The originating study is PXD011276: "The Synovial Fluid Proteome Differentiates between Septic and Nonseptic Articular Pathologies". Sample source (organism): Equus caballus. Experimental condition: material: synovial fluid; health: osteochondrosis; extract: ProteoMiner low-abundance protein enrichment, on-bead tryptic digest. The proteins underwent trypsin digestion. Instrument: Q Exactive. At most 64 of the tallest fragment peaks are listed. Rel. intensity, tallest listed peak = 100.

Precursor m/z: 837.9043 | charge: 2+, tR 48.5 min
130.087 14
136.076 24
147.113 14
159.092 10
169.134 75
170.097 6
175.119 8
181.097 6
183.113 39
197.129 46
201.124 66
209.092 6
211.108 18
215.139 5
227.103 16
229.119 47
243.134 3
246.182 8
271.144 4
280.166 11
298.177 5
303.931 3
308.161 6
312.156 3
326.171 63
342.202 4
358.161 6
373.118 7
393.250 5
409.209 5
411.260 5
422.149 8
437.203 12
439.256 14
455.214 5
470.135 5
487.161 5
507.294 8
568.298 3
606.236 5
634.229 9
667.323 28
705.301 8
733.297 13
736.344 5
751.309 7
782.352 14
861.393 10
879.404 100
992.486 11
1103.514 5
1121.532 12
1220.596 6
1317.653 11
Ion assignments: {"147.113": "y1", "246.182": "y2", "393.250": "y3", "507.294": "y4", "667.323": "y5", "782.352": "y6", "879.404": "y7", "992.486": "y8", "1121.532": "y9", "1220.596": "y10", "1317.653": "y11", "229.119": "b2", "358.161": "b3", "455.214": "b4", "130.087": "y1-NH3", "1103.514": "y9-H2O", "211.108": "b2-H2O", "437.203": "b4-H2O", "201.124": "a2", "169.134": "PV-CO internal", "197.129": "PV internal", "209.092": "EP-H2O internal", "215.139": "EL-CO internal", "227.103": "EP internal", "243.134": "EL internal", "308.161": "VEP-H2O internal", "326.171": "VEP internal", "342.202": "VEL internal", "373.118": "PN(+0.98)C(+57.02) internal", "422.149": "C(+57.02)NF internal", "439.256": "PVEL internal", "487.161": "PN(+0.98)C(+57.02)N internal", "634.229": "PN(+0.98)C(+57.02)NF internal", "733.297": "PN(+0.98)C(+57.02)NFV internal"}
Candidates:
* EVEPVELPN(+0.98)C(+57.02)NFVK [high]
Chemical formula: C74H115N17O25S
Calculated mass: 1673.7971 Da
Bonds covered: 12 of 13
Source protein: Paraoxonase (PON1, F7DTV1)
Position in protein: 33-46
Protein's organism: Equus caballus
Stretches of unproven order: E1-V2